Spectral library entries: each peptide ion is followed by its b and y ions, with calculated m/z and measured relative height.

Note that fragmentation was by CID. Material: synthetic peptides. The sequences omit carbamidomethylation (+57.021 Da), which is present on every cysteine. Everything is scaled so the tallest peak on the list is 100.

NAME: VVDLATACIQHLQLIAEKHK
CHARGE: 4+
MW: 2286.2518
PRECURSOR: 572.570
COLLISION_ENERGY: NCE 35
Mass intensity Ion
199.144 13 b2
271.158 1 y4^2+
280.176 1 y7^3+
284.172 2 y2
306.677 1 y5^2+
314.171 7 b3
322.863 1 y8^3+
406.244 1 y10^3+
412.267 1 y3
419.761 1 y7^2+
427.255 4 b4
448.930 1 y11^3+
486.624 1 y12^3+
498.292 5 b5
539.968 2 y13^3+
540.332 2 y9^2+
541.309 13 y4
563.647 1 y14^3+
599.340 3 b6
604.808 1 b11^2+
608.862 3 y10^2+
612.346 1 y5
621.009 30 y16^3+
658.703 21 y17^3+
661.350 1 b12^2+
668.703 11 b18^3+
672.891 1 y11^2+
697.046 100 y18^3+
714.389 1 b19^3+
725.380 2 b13^2+
725.430 2 y6
729.433 2 y12^2+
730.068 26 y19^3+
781.922 1 b14^2+
809.448 4 y13^2+
830.408 1 b8
838.464 1 b15^2+
838.515 1 y7
844.967 5 y14^2+
873.982 1 b16^2+
895.491 6 y15^2+
931.009 5 y16^2+
943.492 1 b9
966.573 1 y8
987.551 1 y17^2+
1002.551 1 b18^2+
1045.065 1 y18^2+
1071.550 1 b10
1079.657 1 y9
1094.599 1 y19^2+

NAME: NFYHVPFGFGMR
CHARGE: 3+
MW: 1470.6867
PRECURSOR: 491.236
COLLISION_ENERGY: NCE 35
Mass intensity Ion
175.119 6 y1
182.094 1 y3^2+
255.628 9 y4^2+
262.119 11 b2
284.139 7 y5^2+
306.159 3 y2
331.158 4 b5^2+
363.181 28 y3
379.685 3 b6^2+
406.200 39 y7^2+
425.182 5 b3
453.219 15 b7^2+
455.734 10 y8^2+
510.249 11 y4
524.263 3 y9^2+
555.264 10 b9^2+
562.241 4 b4
567.271 29 y5
605.795 100 y10^2+
649.295 3 b11^2+
661.309 11 b5
679.329 16 y11^2+
714.339 4 y6
758.362 1 b6
811.392 8 y7
905.430 3 b7
910.460 1 y8
962.452 3 b8
1166.542 1 b10
1210.583 1 y10

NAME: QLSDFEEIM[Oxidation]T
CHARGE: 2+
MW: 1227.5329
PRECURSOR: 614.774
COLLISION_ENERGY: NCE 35
Mass intensity Ion
242.150 3 b2
267.101 41 y2
329.182 1 b3
380.185 25 y3
444.209 4 b4
509.228 32 y4
591.277 25 b5
638.270 20 y5
720.320 52 b6
785.339 6 y6
849.362 37 b7
900.366 6 y7
962.447 100 b8
987.398 2 y8
1109.482 30 b9

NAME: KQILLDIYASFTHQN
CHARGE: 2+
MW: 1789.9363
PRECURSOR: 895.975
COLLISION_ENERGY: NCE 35
Mass intensity Ion
257.161 1 b2
261.119 1 y2
370.245 8 b3
398.178 9 y3
483.329 15 b4
484.217 4 y8^2+
494.297 1 b8^2+
499.226 13 y4
573.332 1 b10^2+
596.413 30 b5
598.273 4 y10^2+
646.294 18 y5
697.390 5 b12^2+
711.357 39 y12^2+
711.440 39 b6
733.326 36 y6
765.919 13 b13^2+
804.363 42 y7
824.524 43 b7
829.949 100 b14^2+
831.928 13 y14^2+
967.427 56 y8
987.587 30 b8
1058.625 30 b9
1080.511 47 y9
1145.656 15 b10
1195.538 47 y10
1292.725 13 b11
1308.622 24 y11
1393.773 20 b12
1421.706 19 y12
1530.832 13 b13
1534.790 13 y13
1662.849 3 y14

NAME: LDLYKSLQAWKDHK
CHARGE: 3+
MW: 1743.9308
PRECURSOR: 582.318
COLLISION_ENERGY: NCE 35
Mass intensity Ion
200.103 1 y3^2+
229.118 4 b2
264.150 1 y4^2+
284.172 10 y2
317.184 1 b5^2+
342.202 3 b3
357.190 1 y5^2+
392.709 1 y6^2+
399.199 1 y3
417.242 1 b7^2+
456.738 1 y7^2+
481.271 1 b8^2+
505.266 2 b4
513.280 1 y8^2+
516.790 1 b9^2+
527.294 2 y4
609.830 1 b10^2+
620.844 3 y10^2+
633.361 1 b5
673.877 1 b11^2+
702.375 6 y11^2+
713.373 4 y5
720.393 1 b6
731.390 100 b12^2+
758.917 21 y12^2+
784.410 3 y6
799.920 15 b13^2+
816.431 6 y13^2+
833.477 2 b7
912.469 1 y7
961.535 2 b8
1025.553 1 y8
1032.572 2 b9
1112.585 1 y9
1218.652 1 b10
1240.680 1 y10
1346.747 1 b11
1461.774 1 b12

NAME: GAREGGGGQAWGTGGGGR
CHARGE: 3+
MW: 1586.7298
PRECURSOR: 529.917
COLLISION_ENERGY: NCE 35
Mass intensity Ion
175.119 1 y1
202.106 1 y5^2+
232.140 1 y2
252.630 1 y6^2+
281.141 1 y7^2+
285.167 2 b3
289.162 2 y3
293.141 1 b7^2+
321.651 1 b8^2+
346.183 10 y4
374.180 14 y8^2+
385.681 15 b9^2+
403.205 21 y5
409.699 6 y9^2+
414.210 1 b4
421.199 39 b10^2+
471.231 2 b5
473.728 1 y10^2+
502.239 1 y11^2+
504.252 12 y6
514.239 100 b11^2+
528.253 1 b6
561.274 51 y7
585.274 3 b7
593.273 20 b13^2+
621.784 4 b14^2+
642.295 3 b8
650.295 3 b15^2+
652.292 1 y15^2+
678.806 1 b16^2+
707.316 2 b17^2+
730.343 7 y16^2+
747.353 17 y8
770.354 9 b9
818.390 4 y9
841.391 22 b10
946.449 1 y10
1027.470 1 b11
1084.492 1 b12
1174.535 1 y14

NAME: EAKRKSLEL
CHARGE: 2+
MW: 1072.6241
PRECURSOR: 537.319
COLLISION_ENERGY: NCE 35
Mass intensity Ion
201.087 2 b2
243.145 14 b4^2+
261.145 3 y2
295.181 1 y5^2+
307.193 1 b5^2+
329.182 1 b3
350.709 1 b6^2+
373.232 1 y6^2+
374.229 2 y3
407.251 14 b7^2+
437.279 12 y7^2+
461.261 1 y4
471.772 100 b8^2+
472.798 36 y8^2+
485.283 3 b4
589.356 4 y5
613.378 7 b5
700.410 3 b6
745.457 6 y6
813.494 9 b7
873.552 2 y7
942.537 1 b8
944.589 1 y8

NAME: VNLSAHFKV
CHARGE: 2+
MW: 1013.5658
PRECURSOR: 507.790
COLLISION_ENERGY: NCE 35
Mass intensity Ion
214.119 34 b2
246.181 29 y2
301.176 1 y5^2+
327.203 11 b3
385.203 6 b7^2+
393.250 41 y3
414.235 62 b4
449.251 99 b8^2+
458.256 100 y8^2+
485.272 28 b5
530.309 7 y4
601.346 35 y5
622.331 15 b6
688.378 37 y6
769.399 26 b7
801.462 40 y7
897.494 15 b8
915.505 12 y8

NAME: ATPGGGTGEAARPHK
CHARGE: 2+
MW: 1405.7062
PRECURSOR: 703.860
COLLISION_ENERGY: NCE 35
Mass intensity Ion
284.172 1 y2
327.166 1 b4
381.224 3 y3
384.188 1 b5
404.725 1 y7^2+
512.270 1 y10^2+
513.752 1 b12^2+
537.326 2 y4
540.781 1 y11^2+
542.257 1 b7
562.278 1 b13^2+
569.292 1 y12^2+
617.818 100 y13^2+
630.808 6 b14^2+
668.342 3 y14^2+
679.400 3 y6
728.321 1 b9
799.358 1 b10
808.442 1 y7
865.464 3 y8
870.395 1 b11
966.512 1 y9
1023.533 2 y10
1026.496 4 b12
1080.554 1 y11
1137.576 1 y12
1234.629 1 y13
1260.608 1 b14

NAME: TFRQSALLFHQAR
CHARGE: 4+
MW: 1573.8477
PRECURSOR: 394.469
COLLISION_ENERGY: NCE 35
Mass intensity Ion
171.096 7 y4^3+
175.119 2 y1
203.116 1 b3^2+
220.119 1 y5^3+
246.156 2 y2
249.123 3 b2
256.140 4 y4^2+
267.145 4 b4^2+
295.508 4 y7^3+
310.661 3 b5^2+
319.187 2 y8^3+
329.675 14 y5^2+
346.180 5 b6^2+
348.198 1 y9^3+
374.215 5 y3
386.217 32 y6^2+
401.221 1 b10^3+
402.722 2 b7^2+
405.224 2 b3
442.759 100 y7^2+
442.918 100 y11^3+
459.264 2 b8^2+
467.586 1 b12^3+
478.277 11 y8^2+
491.941 40 y12^3+
511.274 5 y4
521.793 8 y9^2+
533.283 3 b4
601.327 4 b10^2+
620.315 1 b5
658.342 3 y5
665.357 1 b11^2+
691.352 2 b6
771.426 1 y6
804.436 1 b7
917.520 1 b8
1064.589 1 b9

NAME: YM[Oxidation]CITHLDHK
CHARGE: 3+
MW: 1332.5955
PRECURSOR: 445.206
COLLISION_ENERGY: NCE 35
Mass intensity Ion
142.589 1 y2^2+
147.113 4 y1
200.103 1 y3^2+
256.645 1 y4^2+
284.172 27 y2
311.106 21 b2
325.174 1 y5^2+
375.698 2 y6^2+
399.199 2 y3
411.667 12 b6^2+
432.240 5 y7^2+
468.209 3 b7^2+
471.137 2 b3
512.256 57 y8^2+
512.283 57 y4
525.723 100 b8^2+
584.221 2 b4
585.773 27 y9^2+
594.252 37 b9^2+
649.342 2 y5
685.268 1 b5
750.389 2 y6
822.327 1 b6
863.473 1 y7
935.411 1 b7
1023.504 1 y8
1050.438 1 b8

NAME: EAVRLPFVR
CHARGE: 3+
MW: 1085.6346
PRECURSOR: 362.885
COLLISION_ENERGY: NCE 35
Mass intensity Ion
137.597 1 y2^2+
175.119 8 y1
201.087 2 b2
211.132 1 y3^2+
259.658 47 y4^2+
274.187 12 y2
285.174 3 b5^2+
300.155 1 b3
316.200 7 y5^2+
394.250 40 y6^2+
407.235 1 b7^2+
421.256 59 y3
443.785 9 y7^2+
456.257 1 b4
479.303 6 y8^2+
518.309 100 y4
569.341 1 b5
631.393 2 y5
666.393 1 b6
813.462 1 b7

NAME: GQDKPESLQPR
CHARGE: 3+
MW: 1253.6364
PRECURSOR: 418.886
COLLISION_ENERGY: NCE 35
Mass intensity Ion
136.589 1 y2^2+
175.119 1 y1
186.087 10 b2
200.619 2 y3^2+
215.108 1 b4^2+
257.161 2 y4^2+
263.635 1 b5^2+
272.172 15 y2
300.677 4 y5^2+
301.114 4 b3
328.156 2 b6^2+
365.198 1 y6^2+
371.672 1 b7^2+
400.230 21 y3
413.725 1 y7^2+
428.214 4 b8^2+
429.209 1 b4
477.772 6 y8^2+
492.243 4 b9^2+
513.314 3 y4
526.262 5 b5
535.285 100 y9^2+
599.315 1 y10^2+
600.346 3 y5
655.305 1 b6
729.389 1 y6
742.337 2 b7
826.442 1 y7
855.421 1 b8
983.479 1 b9